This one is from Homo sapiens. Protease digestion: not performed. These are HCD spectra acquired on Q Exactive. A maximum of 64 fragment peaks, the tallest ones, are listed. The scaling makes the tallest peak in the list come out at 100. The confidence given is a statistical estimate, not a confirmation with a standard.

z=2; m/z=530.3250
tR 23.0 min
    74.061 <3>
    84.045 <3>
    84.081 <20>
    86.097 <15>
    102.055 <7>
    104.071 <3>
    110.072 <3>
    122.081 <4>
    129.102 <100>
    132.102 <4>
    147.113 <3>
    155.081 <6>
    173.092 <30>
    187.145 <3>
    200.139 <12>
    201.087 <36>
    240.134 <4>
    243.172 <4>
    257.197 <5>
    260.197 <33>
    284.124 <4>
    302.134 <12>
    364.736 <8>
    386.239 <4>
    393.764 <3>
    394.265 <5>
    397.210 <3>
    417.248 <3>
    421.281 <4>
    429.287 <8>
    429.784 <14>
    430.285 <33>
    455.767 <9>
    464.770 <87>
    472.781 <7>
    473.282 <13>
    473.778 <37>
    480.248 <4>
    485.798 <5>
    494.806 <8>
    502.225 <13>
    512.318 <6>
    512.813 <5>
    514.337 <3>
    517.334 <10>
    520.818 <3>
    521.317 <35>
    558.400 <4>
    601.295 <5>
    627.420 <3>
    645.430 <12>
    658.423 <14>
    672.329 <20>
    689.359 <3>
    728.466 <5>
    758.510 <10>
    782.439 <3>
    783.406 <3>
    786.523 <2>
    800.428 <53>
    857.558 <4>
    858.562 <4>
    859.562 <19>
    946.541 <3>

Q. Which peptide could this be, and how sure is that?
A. AETLKKEKL
ID confidence: almost certain

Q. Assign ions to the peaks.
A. 74.061 T immonium | 84.045 E-H2O immonium | 84.081 K-NH3 immonium | 86.097 L/I immonium | 102.055 E immonium | 132.102 y1+ | 173.092 a2+ | 201.087 b2+ | 243.172 y2-NH3+ | 257.197 int. KK | 260.197 y2+ | 284.124 b3-H2O+ | 302.134 b3+ | 386.239 int. KKE | 397.210 b4-H2O+ | 421.281 y7-H2O++ | 430.285 y7++ | 455.767 b8-H2O++ | 485.798 y8-H2O++ | 494.806 y8++ | 514.337 int. KKEK | 517.334 y4+ | 521.317 prec-H2O++ | 627.420 y5-H2O+ | 645.430 y5+ | 758.510 y6+ | 782.439 b7-H2O+ | 859.562 y7+
Likely co-fragmented peptide: RETDVAKKI, 2+, precursor 530.31. Ions: 502.225 b4+ | 558.400 y5+ | 601.295 b5+ | 672.329 b6+ | 800.428 b7+